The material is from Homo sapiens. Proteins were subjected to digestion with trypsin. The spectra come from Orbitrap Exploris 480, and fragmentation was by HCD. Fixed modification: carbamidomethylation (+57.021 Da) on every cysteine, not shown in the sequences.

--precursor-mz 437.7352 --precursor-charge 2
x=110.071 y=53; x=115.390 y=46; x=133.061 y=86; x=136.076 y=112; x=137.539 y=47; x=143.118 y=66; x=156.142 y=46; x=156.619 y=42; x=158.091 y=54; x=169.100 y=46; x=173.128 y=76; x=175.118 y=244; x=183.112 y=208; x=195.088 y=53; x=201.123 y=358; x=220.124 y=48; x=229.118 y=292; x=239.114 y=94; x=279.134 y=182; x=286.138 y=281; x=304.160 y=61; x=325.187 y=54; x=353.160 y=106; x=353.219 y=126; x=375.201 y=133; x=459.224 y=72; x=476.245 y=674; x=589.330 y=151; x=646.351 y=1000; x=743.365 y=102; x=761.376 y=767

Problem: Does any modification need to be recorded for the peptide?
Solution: Negative.

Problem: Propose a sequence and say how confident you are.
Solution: LDGLTAER, firm, 99%

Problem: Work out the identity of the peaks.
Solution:
| m/z | ion |
|---|---|
| 175.118 | y1 +R |
| 304.160 | y2 +E |
| 375.201 | y3 +A |
| 476.245 | y4 +T |
| 589.330 | y5 +L |
| 646.351 | y6 +G |
| 761.376 | y7 +D |
| 229.118 | b2 +LD |
| 286.138 | b3 +G |
| 158.091 | y1-NH3 |
| 459.224 | y4-NH3 |
| 743.365 | y7-H2O |
| 201.123 | a2 |

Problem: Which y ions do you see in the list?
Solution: y1, y2, y3, y4, y5, y6 and y7.

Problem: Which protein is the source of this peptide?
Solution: Keratin, type II cytoskeletal 2 epidermal (KRT2, P35908), residues 240 to 247.

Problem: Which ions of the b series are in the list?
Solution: b2 and b3.

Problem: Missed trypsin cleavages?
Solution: None present.